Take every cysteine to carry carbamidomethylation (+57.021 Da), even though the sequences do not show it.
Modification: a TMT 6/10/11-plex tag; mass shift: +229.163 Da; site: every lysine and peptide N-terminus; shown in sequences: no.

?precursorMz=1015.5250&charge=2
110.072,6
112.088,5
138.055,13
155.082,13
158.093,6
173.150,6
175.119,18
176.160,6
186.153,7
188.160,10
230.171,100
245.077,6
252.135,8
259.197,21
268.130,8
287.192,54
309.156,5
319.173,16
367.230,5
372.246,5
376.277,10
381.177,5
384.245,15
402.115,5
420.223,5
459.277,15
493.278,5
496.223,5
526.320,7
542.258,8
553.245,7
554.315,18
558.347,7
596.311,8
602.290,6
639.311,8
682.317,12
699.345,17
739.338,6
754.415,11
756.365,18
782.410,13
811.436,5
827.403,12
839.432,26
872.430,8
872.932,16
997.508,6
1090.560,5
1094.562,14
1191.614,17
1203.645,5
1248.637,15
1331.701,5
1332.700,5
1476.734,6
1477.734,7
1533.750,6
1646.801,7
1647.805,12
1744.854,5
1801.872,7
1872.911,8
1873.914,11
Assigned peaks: {"whole tag": 230.171, "b1": 287.192, "b7": 839.432, "a1": 259.197, "b4": 554.315, "y1": 175.119, "y8": 756.365, "y13": 1191.614, "y7": 699.345, "y3": 319.173, "y19^2 13C": 872.932, "y14": 1248.637, "b2": 384.245, "y12": 1094.562, "b6": 782.410, "internal GP": 155.082, "y9": 827.403, "y18 13C": 1647.805, "y7-NH3": 682.317, "a6": 754.415, "y19^2": 872.430, "internal PP(ox)G": 268.130, "internal GPP": 252.135, "y13^2": 596.311, "y18": 1646.801, "y16 13C": 1477.734, "internal PP(ox)GPMG": 553.245, "a4": 526.320, "y1-NH3": 158.093, "y8-NH3": 739.338, "y11": 997.508, "y6": 602.290, "y16": 1476.734, "y17": 1533.750, "b13 13C": 1332.700, "internal PPGE": 381.177, "internal PPGLAG": 493.278, "b11": 1203.645, "b10": 1090.560, "imm. R-NH3": 112.088, "a7": 811.436, "b13": 1331.701, "internal GPPG": 309.156, "internal PP(ox)GPM": 496.223}
First choice: GPP(ox)GPMGPPGLAGPPGESGR
Conf.: probable
Next best: GPPGPM(ox)GPPGLAGPPGESGR - outside chance
Mods: oxidation on P3
Calculated monoisotopic mass: 2029.0254 Da
Share of listed intensity explained: 79%
Backbone bonds with an ion: 15 of 19
From protein: Collagen alpha-1(I) chain (Col1a1, P11087)
Position in protein: 984-1003
Protein's organism: Mus musculus
Neutral mass: 2029.035 Da
Order not shown by the fragments: P5-M6, P15-E17, S18-G19

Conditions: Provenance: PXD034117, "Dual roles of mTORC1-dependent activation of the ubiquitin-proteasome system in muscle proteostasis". The sample derives from Mus musculus. The digestion used trypsin. Acquisition was done on Q Exactive HF.